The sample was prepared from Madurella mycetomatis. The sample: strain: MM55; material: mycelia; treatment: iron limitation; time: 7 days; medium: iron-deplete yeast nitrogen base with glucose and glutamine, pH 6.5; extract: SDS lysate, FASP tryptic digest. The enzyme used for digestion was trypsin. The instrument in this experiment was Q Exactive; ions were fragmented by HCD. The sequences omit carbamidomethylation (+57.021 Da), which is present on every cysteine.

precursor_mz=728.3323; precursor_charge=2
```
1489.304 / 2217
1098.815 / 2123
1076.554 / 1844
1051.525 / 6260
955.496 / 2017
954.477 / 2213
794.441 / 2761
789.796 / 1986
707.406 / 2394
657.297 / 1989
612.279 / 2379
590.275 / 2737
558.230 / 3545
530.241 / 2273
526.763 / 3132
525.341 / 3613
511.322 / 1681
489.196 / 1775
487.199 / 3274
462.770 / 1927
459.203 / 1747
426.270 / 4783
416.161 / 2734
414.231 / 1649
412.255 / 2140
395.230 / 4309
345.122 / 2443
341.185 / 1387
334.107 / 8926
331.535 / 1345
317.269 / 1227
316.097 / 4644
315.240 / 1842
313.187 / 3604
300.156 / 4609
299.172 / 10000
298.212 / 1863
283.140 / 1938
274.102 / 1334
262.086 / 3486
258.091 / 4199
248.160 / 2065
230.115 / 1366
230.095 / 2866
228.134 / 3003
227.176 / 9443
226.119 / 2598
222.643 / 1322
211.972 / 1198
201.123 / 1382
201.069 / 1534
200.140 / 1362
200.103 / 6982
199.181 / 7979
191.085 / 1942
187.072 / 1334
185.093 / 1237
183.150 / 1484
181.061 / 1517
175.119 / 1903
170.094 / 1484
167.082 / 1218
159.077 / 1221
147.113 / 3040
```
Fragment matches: 147.113 y1, 248.160 y2, 395.230 y3, 707.406 y7, 794.441 y8, 954.477 y9, 1051.525 y10, 334.107 b3, 201.069 b2-18, 316.097 b3-18, 191.085 a2, 230.115 int SAA, 274.102 int SDA, 313.187 int AAAV, 345.122 int PCS, 416.161 int APCS, 487.199 int PCSAA, 558.230 int PCSAAA
Candidate: MSDAPCSAAAVFTK
Confidence in the match: 0.99
Modifications: only the fixed ones | Chemical formula: C61H98N16O21S2 | Calculated monoisotopic mass: 1454.6534 Da | Mass error: -2.3 ppm | Bonds covered: 8 of 13 | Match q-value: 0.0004 | Protein: Arginine biosynthesis bifunctional protein ArgJ, mitochondrial (MMYC01_207976, A0A175VVU7) | Position in protein: 82-95 | Termini: one end was not made by the enzyme | Residues whose order the peaks leave open: M1-D3, A8-V11